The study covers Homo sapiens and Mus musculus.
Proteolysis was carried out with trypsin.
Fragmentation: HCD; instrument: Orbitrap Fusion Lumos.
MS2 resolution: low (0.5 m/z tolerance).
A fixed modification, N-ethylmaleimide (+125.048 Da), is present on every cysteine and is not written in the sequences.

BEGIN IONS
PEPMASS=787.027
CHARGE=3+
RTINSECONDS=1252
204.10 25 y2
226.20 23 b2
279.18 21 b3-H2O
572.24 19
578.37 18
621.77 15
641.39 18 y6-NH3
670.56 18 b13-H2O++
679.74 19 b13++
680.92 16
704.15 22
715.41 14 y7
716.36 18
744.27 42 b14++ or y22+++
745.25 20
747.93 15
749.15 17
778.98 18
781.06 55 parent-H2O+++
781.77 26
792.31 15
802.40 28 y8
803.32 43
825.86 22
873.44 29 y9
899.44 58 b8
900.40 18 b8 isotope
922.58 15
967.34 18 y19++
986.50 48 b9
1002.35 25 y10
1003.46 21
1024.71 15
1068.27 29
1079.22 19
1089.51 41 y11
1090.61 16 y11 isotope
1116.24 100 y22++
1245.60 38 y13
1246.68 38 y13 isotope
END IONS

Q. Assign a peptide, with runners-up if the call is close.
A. KPAEDENDSKGVSEASGPQNDGK
Estimated probability: 0.99

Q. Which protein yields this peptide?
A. Protein SSX1 (SSX1, Q16384, Homo sapiens), residues 115 to 137.